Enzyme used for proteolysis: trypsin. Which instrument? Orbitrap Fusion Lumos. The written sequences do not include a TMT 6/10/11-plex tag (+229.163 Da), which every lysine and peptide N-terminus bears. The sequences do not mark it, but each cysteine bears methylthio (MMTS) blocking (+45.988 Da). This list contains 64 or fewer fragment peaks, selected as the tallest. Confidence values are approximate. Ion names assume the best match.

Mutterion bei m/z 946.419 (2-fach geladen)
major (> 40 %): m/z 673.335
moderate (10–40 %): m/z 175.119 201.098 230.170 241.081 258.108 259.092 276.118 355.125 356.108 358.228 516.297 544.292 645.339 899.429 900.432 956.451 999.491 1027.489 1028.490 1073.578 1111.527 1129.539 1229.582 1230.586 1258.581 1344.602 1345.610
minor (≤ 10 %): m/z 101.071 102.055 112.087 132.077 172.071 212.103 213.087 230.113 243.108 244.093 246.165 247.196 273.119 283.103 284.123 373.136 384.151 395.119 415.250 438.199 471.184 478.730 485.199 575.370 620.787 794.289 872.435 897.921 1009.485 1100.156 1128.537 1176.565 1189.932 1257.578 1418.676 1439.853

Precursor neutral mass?
Computed: 1890.823 Da. Method: (m/z − 1.00728) × 2.

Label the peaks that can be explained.
276.118 → y2+
358.228 → b1+
415.250 → b2+
544.292 → b3+
673.335 → b4+
899.429 → b6+
956.451 → b7+
1027.489 → b8+
1128.537 → b9+
1257.578 → b10+
1344.602 → b11+
258.108 → y2-H2O+
259.092 → y2-NH3+
373.136 → y3-NH3+
1009.485 → b8-H2O+
516.297 → a3+
645.339 → a4+
999.491 → a8+
1229.582 → a10+
172.071 → internal-GN
212.103 → internal-GAT-H2O
230.113 → internal-GAT
243.108 → internal-NQ
273.119 → internal-TGN
284.123 → internal-PEG
101.071 → immonium Q
102.055 → immonium E
230.170 → tag ion
900.432 → b6+ M+1
1028.490 → b8+ M+1
1230.586 → a10+ M+1
1345.610 → b11+ M+1

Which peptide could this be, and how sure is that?
#1 QGEEPEGATESTGNQE (very high)